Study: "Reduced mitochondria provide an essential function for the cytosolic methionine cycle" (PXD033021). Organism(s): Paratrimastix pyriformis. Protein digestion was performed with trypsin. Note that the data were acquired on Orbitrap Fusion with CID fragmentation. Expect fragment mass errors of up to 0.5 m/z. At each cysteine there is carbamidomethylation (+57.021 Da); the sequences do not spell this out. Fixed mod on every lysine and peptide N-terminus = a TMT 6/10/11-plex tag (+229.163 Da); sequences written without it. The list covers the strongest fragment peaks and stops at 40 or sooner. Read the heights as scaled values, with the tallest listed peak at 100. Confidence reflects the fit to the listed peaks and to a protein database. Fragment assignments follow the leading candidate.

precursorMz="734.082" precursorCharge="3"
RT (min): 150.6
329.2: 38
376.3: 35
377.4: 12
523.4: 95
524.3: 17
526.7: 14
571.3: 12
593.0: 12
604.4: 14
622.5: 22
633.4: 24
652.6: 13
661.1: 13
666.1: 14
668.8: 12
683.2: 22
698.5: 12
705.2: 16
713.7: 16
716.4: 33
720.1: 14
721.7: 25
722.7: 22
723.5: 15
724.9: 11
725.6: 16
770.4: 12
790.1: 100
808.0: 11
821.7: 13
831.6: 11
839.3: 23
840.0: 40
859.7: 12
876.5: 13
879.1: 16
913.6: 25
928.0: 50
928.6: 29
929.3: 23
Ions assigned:
376.3	y1 +K
523.4	y2 +F
622.5	y3 +V
929.3	y14²⁺
329.2	b5²⁺
770.4	b6 +L
725.6	b12²⁺
790.1	b13²⁺ +E
604.4	y3-H2O
652.6	b11-H2O²⁺
716.4	y10²⁺ or b12-H2O²⁺
377.4	y1+i
524.3	y2+i
Possible peptides:
1) GGLTVLTDSFTQEVFK: 90%
Theoretical neutral mass: 2199.2193 Da
Cleavages seen: 7 of 15
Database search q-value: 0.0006
Protein: Protein transport protein SEC23 (PAPYR_9636, A0ABQ8UF08)
Position in protein: 301-316
Species: Paratrimastix pyriformis
Measured neutral mass: 2199.224 Da
Cleavage: one end was not made by the enzyme
Stretches of unproven order: G1-G2, L3-V5, T7-Q12